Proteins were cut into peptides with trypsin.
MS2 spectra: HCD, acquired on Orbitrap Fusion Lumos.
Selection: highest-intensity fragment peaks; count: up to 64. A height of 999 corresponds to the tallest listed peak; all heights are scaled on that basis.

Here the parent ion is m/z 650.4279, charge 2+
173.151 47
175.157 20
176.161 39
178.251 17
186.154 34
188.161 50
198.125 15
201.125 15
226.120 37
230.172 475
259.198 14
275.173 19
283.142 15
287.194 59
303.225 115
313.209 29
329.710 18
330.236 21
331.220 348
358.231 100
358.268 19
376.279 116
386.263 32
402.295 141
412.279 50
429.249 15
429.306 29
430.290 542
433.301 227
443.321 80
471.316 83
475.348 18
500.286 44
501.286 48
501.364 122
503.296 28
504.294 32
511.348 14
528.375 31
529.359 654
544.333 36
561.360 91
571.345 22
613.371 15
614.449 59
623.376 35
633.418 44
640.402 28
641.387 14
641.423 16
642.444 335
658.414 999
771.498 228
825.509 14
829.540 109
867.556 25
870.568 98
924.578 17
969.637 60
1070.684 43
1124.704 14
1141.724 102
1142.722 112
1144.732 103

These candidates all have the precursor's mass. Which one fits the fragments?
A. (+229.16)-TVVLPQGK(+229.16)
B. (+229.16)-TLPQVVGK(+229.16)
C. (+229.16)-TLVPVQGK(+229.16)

A fits best. The b and y ions that match come to 14 for A, 6 for B and 7 for C.

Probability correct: 99%
Labelled peaks: 376.279 -> y1, 433.301 -> y2, 561.360 -> y3, 658.414 -> y4, 329.710 -> y4(2+), 771.498 -> y5, 870.568 -> y6, 969.637 -> y7, 331.220 -> b1, 430.290 -> b2, 529.359 -> b3, 642.444 -> b4, 867.556 -> b6, 924.578 -> b7, 358.268 -> y1-H2O, 544.333 -> y3-NH3, 640.402 -> y4-H2O, 641.387 -> y4-NH3, 412.279 -> b2-H2O, 511.348 -> b3-H2O, 303.225 -> a1, 402.295 -> a2, 501.364 -> a3, 614.449 -> a4, 641.423 -> precursor-H2O(2+), 198.125 -> internal PQ-CO, 226.120 -> internal PQ, 283.142 -> internal PQG, 230.172 -> cleaved tag